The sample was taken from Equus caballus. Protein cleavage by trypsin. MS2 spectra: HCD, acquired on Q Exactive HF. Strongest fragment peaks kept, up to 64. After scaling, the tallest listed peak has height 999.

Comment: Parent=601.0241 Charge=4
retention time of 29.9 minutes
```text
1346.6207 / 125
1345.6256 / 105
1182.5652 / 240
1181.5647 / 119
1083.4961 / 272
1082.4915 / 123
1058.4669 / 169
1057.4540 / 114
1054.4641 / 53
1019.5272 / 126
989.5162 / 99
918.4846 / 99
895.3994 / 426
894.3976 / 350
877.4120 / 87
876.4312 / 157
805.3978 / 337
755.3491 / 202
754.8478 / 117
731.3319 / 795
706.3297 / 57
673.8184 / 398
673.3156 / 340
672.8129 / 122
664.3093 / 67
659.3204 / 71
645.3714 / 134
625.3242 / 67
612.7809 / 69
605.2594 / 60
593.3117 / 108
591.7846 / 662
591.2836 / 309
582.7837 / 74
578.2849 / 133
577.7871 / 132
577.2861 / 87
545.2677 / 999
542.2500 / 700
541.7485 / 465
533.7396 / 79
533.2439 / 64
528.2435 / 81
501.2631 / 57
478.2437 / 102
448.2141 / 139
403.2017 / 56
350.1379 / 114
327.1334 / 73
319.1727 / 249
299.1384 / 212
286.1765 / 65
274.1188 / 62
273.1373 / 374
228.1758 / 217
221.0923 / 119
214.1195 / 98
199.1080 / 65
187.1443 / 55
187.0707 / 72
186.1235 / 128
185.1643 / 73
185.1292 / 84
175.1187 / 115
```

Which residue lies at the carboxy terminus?
R = arginine.

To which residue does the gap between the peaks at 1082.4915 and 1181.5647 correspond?
The observed gap, 99.0732, agrees with the residue mass of valine (V), 99.0684.

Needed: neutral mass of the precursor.
Applying (m/z − 1.00728) × 4 yields 2400.067 Da.

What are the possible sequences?
KPDHPASSFDVYYYGEPEGSR, high

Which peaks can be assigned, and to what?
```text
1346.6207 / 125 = ?
1345.6256 / 105 = ?
1182.5652 / 240 = ?
1181.5647 / 119 = b(11)
1083.4961 / 272 = ?
1082.4915 / 123 = b(10)
1058.4669 / 169 = ?
1057.4540 / 114 = y(9)
1054.4641 / 53 = ?
1019.5272 / 126 = ?
989.5162 / 99 = ?
918.4846 / 99 = ?
895.3994 / 426 = ?
894.3976 / 350 = y(8)
877.4120 / 87 = ?
876.4312 / 157 = ?
805.3978 / 337 = ?
755.3491 / 202 = ?
754.8478 / 117 = ?
731.3319 / 795 = y(7)
706.3297 / 57 = ?
673.8184 / 398 = ?
673.3156 / 340 = ?
672.8129 / 122 = b(12)++
664.3093 / 67 = ?
659.3204 / 71 = ?
645.3714 / 134 = ?
625.3242 / 67 = ?
612.7809 / 69 = ?
605.2594 / 60 = int PASSFD
593.3117 / 108 = ?
591.7846 / 662 = ?
591.2836 / 309 = b(11)++
582.7837 / 74 = ?
578.2849 / 133 = ?
577.7871 / 132 = ?
577.2861 / 87 = ?
545.2677 / 999 = y(5)
542.2500 / 700 = ?
541.7485 / 465 = b(10)++
533.7396 / 79 = ?
533.2439 / 64 = ?
528.2435 / 81 = y(5)-NH3
501.2631 / 57 = ?
478.2437 / 102 = b(4)
448.2141 / 139 = y(4)
403.2017 / 56 = ?
350.1379 / 114 = ?
327.1334 / 73 = ?
319.1727 / 249 = y(3)
299.1384 / 212 = ?
286.1765 / 65 = ?
274.1188 / 62 = ?
273.1373 / 374 = y(5)++
228.1758 / 217 = ?
221.0923 / 119 = ?
214.1195 / 98 = ?
199.1080 / 65 = ?
187.1443 / 55 = ?
187.0707 / 72 = ?
186.1235 / 128 = ?
185.1643 / 73 = ?
185.1292 / 84 = ?
175.1187 / 115 = y(1)
```

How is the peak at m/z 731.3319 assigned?
What appears at m/z 731.3319 is y(7), namely the last 7 residues (GEPEGSR), charge 1+.